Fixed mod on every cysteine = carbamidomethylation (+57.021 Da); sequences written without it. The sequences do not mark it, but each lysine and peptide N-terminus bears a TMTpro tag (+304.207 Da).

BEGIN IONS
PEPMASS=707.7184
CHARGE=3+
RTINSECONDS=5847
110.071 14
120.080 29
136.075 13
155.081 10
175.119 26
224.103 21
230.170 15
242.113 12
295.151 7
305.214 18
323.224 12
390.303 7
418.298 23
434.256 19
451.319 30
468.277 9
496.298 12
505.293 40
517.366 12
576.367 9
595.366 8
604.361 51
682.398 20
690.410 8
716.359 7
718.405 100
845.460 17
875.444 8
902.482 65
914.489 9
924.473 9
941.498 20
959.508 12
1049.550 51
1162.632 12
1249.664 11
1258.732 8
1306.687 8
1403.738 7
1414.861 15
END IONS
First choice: EAVNPGSLFGYSVALHR
Confidence: 99%
Mods: only the fixed ones | Bonds covered: 14 of 16 | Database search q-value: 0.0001
Annotated peaks: 718.405 is b4, 902.482 is y8, 604.361 is b3, 1049.550 is y9, 505.293 is b2, 120.080 is Imm-F, 175.119 is y1, 224.103 is internal PGS-H2O, 682.398 is y6, 941.498 is b7-H2O, 434.256 is b1, 305.214 is whole tag, 845.460 is y7, 110.071 is Imm-H, 136.075 is Imm-Y, 242.113 is internal PGS, 1162.632 is y10, 959.508 is b7, 496.298 is y4, 1249.664 is y11, 155.081 is internal PG, 576.367 is a3, 690.410 is a4, 595.366 is y5, 1306.687 is y12, 1403.738 is y13, 295.151 is y2-NH3

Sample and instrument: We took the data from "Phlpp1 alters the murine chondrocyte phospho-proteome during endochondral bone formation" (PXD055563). Species sampled: Mus musculus. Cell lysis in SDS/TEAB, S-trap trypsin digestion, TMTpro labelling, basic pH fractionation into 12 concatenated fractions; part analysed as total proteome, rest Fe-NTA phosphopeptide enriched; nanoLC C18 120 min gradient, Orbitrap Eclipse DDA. Recorded for this sample: material: chondrocytes; extract: total protein (unenriched); fraction: 12. Digested with trypsin.